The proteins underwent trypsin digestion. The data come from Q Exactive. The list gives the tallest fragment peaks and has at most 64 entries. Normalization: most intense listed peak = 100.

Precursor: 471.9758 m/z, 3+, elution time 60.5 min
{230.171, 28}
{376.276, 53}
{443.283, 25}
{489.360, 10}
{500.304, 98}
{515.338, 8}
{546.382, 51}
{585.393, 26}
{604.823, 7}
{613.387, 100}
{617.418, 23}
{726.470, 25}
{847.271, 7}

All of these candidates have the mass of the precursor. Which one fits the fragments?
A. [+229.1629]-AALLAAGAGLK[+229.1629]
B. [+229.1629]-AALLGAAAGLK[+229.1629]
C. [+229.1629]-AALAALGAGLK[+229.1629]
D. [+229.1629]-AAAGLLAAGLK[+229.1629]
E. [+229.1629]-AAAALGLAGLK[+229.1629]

The answer is D. Matched b and y ion counts: 4 for A, 5 for B, 4 for C, 8 for D and 5 for E.

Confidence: 99%
Annotated peaks: 376.276 is y1 +K[+229.1629], 489.360 is y2 +L, 546.382 is y3 +G, 617.418 is y4 +A, 443.283 is b3 +[+229.1629]-AAA, 500.304 is b4 +G, 613.387 is b5 +L, 726.470 is b6 +L, 585.393 is a5, 230.171 is tag ion